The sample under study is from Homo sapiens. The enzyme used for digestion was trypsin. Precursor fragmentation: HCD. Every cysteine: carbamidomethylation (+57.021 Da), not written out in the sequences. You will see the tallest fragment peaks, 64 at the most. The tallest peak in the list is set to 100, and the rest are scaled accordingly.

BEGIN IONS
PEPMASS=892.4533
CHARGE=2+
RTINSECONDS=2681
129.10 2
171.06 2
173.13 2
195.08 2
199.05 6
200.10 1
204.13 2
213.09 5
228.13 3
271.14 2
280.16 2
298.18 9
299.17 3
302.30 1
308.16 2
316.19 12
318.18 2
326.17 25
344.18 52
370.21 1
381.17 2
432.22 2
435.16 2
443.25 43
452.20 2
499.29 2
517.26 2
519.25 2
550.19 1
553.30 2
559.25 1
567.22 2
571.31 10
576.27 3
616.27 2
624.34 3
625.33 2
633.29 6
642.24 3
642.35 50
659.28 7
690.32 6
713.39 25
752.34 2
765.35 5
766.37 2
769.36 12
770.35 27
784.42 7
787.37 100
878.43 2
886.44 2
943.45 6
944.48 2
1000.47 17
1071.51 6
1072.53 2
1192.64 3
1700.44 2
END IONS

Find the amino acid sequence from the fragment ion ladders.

Charge 2+ and m/z 892.4533 put the neutral mass of the precursor at 1782.892 Da.

Take water plus a proton (19.018) as the start and read the y series from the C-terminus:
y2 204.13: +185.11 = possibly G + K (order not shown)
y3 318.18: +114.05 = N
y4 432.22: +114.04 = N
y5 519.25: +87.03 = S
y6 576.27: +57.02 = G
y7 633.29: +57.02 = G
y8 690.32: +57.03 = G
y9 787.37: +97.05 = P
y10 886.44: +99.07 = V
y11 943.45: +57.01 = G
y12 1000.47: +57.02 = G
y13 1071.51: +71.04 = A
Gap between the last y ion and the whole peptide (MH+): 712.39 = a gap (residues unknown)

b ladder from the N-terminus, baseline proton = 1.007:
b ion 344.18: +343.17 = a gap (residues unknown)
b ion 443.25: +99.07 = V
b ion 571.31: +128.06 = Q
b ion 642.35: +71.04 = A
b ion 713.39: +71.04 = A
b ion 784.42: +71.03 = A

These singly charged ions give only part of the sequence: <343.17>VQAAAGGVPGGGSNN<185.11>.

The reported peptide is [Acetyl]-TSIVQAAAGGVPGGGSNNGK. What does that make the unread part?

343.17: [Acetyl]-TSI, 343.174 by calculation
185.11: GK, 185.116 by calculation
The whole peptide comes to 1782.886 Da, against 1782.892 measured.

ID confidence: 0.99
Peaks accounted for: {"787.37": "y9", "344.18": "b3", "642.35": "b6", "443.25": "b4", "770.35": "y9-NH3", "713.39": "b7", "326.17": "b3-H2O", "1000.47": "y12", "316.19": "a3", "769.36": "y9-H2O", "571.31": "b5", "784.42": "b8", "943.45": "y11", "1071.51": "y13", "633.29": "y7", "690.32": "y8", "213.09": "b2-H2O", "299.17": "int VQA", "624.34": "b6-H2O", "576.27": "y6", "228.13": "int VQ", "519.25": "y5", "204.13": "y2", "886.44": "y10", "553.30": "b5-H2O", "616.27": "y7-NH3", "432.22": "y4", "318.18": "y3", "129.10": "y1-H2O", "271.14": "int QAA", "559.25": "y6-NH3", "370.21": "int VQAA", "200.10": "int QA"}